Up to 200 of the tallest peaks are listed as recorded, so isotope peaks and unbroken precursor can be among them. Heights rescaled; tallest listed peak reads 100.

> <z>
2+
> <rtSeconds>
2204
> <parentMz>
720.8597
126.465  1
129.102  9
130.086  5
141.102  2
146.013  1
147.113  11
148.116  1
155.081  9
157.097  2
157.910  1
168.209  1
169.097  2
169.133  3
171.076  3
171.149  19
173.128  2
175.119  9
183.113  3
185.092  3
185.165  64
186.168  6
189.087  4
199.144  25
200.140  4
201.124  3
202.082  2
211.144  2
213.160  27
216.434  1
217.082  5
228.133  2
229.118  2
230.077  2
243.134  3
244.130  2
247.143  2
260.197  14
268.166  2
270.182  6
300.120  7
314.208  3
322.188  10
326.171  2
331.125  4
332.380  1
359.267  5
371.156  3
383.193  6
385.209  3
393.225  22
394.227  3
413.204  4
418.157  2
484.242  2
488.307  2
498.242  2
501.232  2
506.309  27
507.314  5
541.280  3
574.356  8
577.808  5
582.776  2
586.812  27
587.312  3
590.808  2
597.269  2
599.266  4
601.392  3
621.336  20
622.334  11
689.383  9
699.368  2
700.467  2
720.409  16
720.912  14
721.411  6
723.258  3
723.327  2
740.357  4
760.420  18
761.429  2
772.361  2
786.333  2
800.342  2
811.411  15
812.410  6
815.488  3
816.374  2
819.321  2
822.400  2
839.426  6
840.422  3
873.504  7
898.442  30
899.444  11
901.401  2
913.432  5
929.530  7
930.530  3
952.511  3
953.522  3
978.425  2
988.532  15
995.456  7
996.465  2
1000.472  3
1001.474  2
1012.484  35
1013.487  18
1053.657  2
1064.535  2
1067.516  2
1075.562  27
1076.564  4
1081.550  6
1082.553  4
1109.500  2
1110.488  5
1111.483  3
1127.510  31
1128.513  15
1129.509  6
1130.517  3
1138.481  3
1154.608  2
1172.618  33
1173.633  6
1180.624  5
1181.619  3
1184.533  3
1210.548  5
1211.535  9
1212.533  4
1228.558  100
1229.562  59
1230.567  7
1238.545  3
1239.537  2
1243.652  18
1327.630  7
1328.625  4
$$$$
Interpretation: LVTDNSW[Trp->Kynurenin]DIAFR
Match probability: 0.90
Mods: oxidation to kynurenine on W7
Monoisotopic mass: 1439.7045 Da
Share of listed intensity explained: 55%
Backbone bonds with an ion: 11 of 11
Stretches of unproven order: none
Peak labels:
173.128	int. VT-CO
175.119	y1
183.113	int. VT-H2O
185.165	a2
186.168	a2+i
189.087	int. TD-CO
201.124	int. VT
202.082	int. NS
213.160	b2
217.082	int. TD
229.118	int. DI
230.077	int. DN
314.208	b3
322.188	y2
331.125	int. TDN
393.225	y3
394.227	y3+i
418.157	int. TDNS
506.309	y4
507.314	y4+i
621.336	y5
622.334	y5+i
811.411	y6
812.410	y6+i
898.442	y7
899.444	y7+i
995.456	y8-NH3
996.465	y8-NH3+i
1012.484	y8
1013.487	y8+i
1109.500	y9-H2O
1110.488	y9-NH3
1111.483	y9-NH3+i
1127.510	y9
1128.513	y9+i
1129.509	y9+2i
1130.517	y9+3i
1210.548	y10-H2O
1211.535	y10-NH3
1212.533	y10-NH3+i
1228.558	y10
1229.562	y10+i
1230.567	y10+2i
1327.630	y11
1328.625	y11+i

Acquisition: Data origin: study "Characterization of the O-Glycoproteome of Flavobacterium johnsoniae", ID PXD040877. Sample source (organism): Flavobacterium johnsoniae UW101. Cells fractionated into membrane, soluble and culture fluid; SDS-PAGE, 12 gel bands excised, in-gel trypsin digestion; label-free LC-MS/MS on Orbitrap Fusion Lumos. Conditions of this sample: strain: UW101; extract: SDS-PAGE gel bands, trypsin digest. Proteolysis was carried out with trypsin. Data were collected on Orbitrap Fusion Lumos.